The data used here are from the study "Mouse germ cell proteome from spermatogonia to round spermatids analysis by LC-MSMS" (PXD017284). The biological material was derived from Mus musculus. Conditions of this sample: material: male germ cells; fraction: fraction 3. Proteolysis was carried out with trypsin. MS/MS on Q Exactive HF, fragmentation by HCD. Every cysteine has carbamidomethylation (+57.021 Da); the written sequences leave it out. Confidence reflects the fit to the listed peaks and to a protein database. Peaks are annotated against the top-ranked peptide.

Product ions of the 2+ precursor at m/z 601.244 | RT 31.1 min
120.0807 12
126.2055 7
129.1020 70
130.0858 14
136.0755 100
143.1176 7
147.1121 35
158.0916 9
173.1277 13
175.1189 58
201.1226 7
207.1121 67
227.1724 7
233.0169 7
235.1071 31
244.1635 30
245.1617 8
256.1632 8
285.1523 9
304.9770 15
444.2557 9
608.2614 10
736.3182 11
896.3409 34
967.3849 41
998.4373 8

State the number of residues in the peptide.
The peptide is 9 residues long.

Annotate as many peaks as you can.
y1 175.1189 | y4 608.2614 | y5 736.3182 | y6 896.3409 | y7 967.3849 | b2 235.1071 | y1-NH3 158.0916 | a2 207.1121 | imm(Y) 136.0755

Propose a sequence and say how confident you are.
- AYACQCSWR | 0.99